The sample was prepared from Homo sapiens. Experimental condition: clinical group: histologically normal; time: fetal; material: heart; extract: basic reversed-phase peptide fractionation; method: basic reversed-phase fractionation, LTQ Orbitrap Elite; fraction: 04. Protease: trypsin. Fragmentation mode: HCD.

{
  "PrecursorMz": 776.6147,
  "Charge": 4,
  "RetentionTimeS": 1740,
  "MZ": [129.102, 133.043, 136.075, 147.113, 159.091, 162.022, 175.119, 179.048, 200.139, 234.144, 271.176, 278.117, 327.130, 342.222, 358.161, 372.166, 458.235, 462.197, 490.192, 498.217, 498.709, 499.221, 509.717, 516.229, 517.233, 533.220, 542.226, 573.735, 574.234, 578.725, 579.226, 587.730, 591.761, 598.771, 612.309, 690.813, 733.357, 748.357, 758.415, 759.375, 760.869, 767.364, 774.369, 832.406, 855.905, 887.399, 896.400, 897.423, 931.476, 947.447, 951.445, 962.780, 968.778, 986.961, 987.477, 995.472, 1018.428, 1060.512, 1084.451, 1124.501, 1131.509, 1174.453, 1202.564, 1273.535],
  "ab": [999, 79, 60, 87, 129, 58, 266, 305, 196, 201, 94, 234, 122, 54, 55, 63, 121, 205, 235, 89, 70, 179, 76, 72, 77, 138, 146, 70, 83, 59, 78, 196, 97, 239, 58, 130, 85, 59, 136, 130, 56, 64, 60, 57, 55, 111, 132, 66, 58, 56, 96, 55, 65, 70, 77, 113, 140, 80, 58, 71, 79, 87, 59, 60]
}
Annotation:
* 147.113 = y1
* 234.144 = y2
* 767.364 = y6
* 896.400 = y7
* 995.472 = y8
* 1124.501 = y9
* 748.357 = y12(2+)
* 887.399 = y14(2+)
* 951.445 = y15(2+)
* 986.961 = y16(2+)
* 968.778 = y24(3+)
* 200.139 = b2
* 774.369 = b7
* 1018.428 = b9
* 509.717 = b9(2+)
* 1131.509 = b10
* 1202.564 = b11
* 897.423 = b16(2+)
* 129.102 = y1-18
* 832.406 = y7-64
* 931.476 = y8-64
* 1060.512 = y9-64
* 358.161 = int. DEI
* 136.075 = Y immonium
* 159.091 = W immonium
Possible identities: {"AKKDDTDDEIAKYDGKWEVEEM(ox)KESK": "99%"}
Modified residues: oxidation on M22
Chemical formula: C132H207N33O51S
Theoretical neutral mass: 3102.4339 Da
Precursor mass error: -1.4 ppm
Bond coverage: 14 of 25
Observed mass: 3102.430 Da
Order not fixed by the main ion series: A1-K2, K3-D7, D8-E9, Y13-D14, G15-K16, E21-E24